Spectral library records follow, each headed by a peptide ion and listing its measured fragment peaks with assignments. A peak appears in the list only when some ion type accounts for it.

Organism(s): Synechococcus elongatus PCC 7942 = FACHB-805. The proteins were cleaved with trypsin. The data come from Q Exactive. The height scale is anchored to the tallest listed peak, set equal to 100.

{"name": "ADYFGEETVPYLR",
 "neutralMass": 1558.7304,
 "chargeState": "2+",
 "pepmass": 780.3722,
 "mzs": [136.076, 548.319, 1063.541, 120.081, 877.476, 175.119, 748.435, 283.144, 350.134, 1210.610, 531.292, 187.071, 1006.519, 647.386, 261.123, 159.076, 271.176, 251.102, 334.140, 205.097, 311.139, 288.203, 233.129, 1045.533, 316.113, 374.207, 279.097, 368.160, 158.092, 859.465, 102.055, 434.239, 451.266, 322.139],
 "intensities": [100, 39, 35, 20, 15, 14, 13, 12, 11, 10, 10, 10, 8, 7, 6, 4, 4, 3, 3, 3, 3, 3, 3, 3, 2, 2, 2, 2, 2, 2, 2, 1, 1, 1],
 "annotation": ["Imm-Y", "y4", "y9", "Imm-F", "y7", "y1", "y6", "int YF-CO", "b3", "y10", "y4-NH3", "b2", "y8", "y5", "int PY", "a2", "y2-NH3", "int DY-CO", "int FGE", "int FG", "int YF", "y2", "int PY-CO", "y9-H2O", "int GEE", "int PYL", "int DY", "int YFG", "y1-NH3", "y7-H2O", "Imm-E", "y3-NH3", "y3", "a3"]}
Confidence: 99%